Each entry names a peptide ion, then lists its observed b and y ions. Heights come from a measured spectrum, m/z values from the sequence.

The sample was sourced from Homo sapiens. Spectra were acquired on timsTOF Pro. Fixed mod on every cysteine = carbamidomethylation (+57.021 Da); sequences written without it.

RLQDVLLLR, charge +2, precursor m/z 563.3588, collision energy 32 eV
270.1924 (21) b(2)
288.2030 (31) y(2)
398.2510 (36) b(3)
401.2871 (29) y(3)
513.2780 (100) b(4)
514.3712 (10) y(4)
612.3464 (39) b(5)
613.4396 (83) y(5)
725.4305 (32) b(6)
728.4665 (20) y(6)
838.5145 (28) b(7)
856.5251 (33) y(7)
951.5986 (16) b(8)
969.6091 (41) y(8)

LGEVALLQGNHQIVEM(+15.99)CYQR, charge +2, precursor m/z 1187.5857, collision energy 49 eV
300.1554 (56) b(3)
399.2238 (75) b(4)
466.2408 (47) y(3)
470.2609 (62) b(5)
583.3450 (59) b(6)
626.2715 (63) y(4)
696.4291 (100) b(7)
773.3069 (72) y(5)
824.4876 (60) b(8)
902.3495 (14) y(6)
1001.4179 (38) y(7)
1132.6110 (89) b(11)
1242.5605 (37) y(9)
1260.6696 (30) b(12)
1373.7535 (28) b(13)
1379.6195 (14) y(10)
1550.6838 (12) y(12)

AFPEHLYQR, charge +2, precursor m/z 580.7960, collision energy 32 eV
303.1775 (52) y(2)
466.2408 (67) y(3)
579.3250 (86) y(4)
582.2671 (49) b(5)
716.3839 (100) y(5)
845.4265 (40) y(6)
858.4145 (9) b(7)
942.4792 (63) y(7)

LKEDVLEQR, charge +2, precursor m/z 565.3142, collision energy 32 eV
242.1863 (26) b(2)
303.1775 (75) y(2)
371.2289 (21) b(3)
432.2201 (23) y(3)
486.2558 (15) b(4)
545.3042 (33) y(4)
585.3243 (11) b(5)
644.3726 (100) y(5)
698.4083 (3) b(6)
759.3995 (69) y(6)
827.4509 (14) b(7)
888.4421 (79) y(7)
955.5095 (13) b(8)
1016.5371 (12) y(8)

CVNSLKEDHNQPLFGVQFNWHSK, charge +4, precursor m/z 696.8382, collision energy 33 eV
234.1448 (11) y(2)
260.1064 (34) b(2)
336.1666 (8) y(5)++
371.2037 (18) y(3)
374.1493 (26) b(3)
409.7008 (20) y(6)++
461.1813 (6) b(4)
473.7301 (17) y(7)++
542.2480 (14) b(9)++
551.7751 (16) y(9)++
557.2831 (44) y(4)
574.2654 (12) b(5)
599.2695 (33) b(10)++
625.3093 (13) y(10)++
663.2988 (100) b(11)++
671.3260 (25) y(5)
681.8513 (16) y(11)++
711.8251 (19) b(12)++
730.3777 (30) y(12)++
768.3672 (16) b(13)++
794.4070 (7) y(13)++
818.3944 (53) y(6)
831.4029 (19) b(7)
841.9014 (16) b(14)++
870.4121 (18) b(15)++
919.9464 (13) b(16)++
919.9579 (27) y(15)++
946.4299 (25) b(8)
946.4530 (36) y(7)
983.9756 (18) b(17)++
1045.5214 (3) y(8)
1083.4888 (3) b(9)
1102.5428 (6) y(9)
1207.5709 (6) b(20)++
1249.6113 (23) y(10)

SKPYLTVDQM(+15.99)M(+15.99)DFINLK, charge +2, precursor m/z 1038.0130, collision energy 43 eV
374.2398 (83) y(3)
487.3239 (83) y(4)
589.3344 (100) b(5)
634.3923 (79) y(5)
690.3821 (66) b(6)
789.4505 (52) b(7)
896.4546 (37) y(7)
904.4775 (54) b(8)
1043.4900 (37) y(8)
1179.5714 (86) b(10)
1286.5756 (30) y(10)
1326.6068 (69) b(11)
1441.6338 (100) b(12)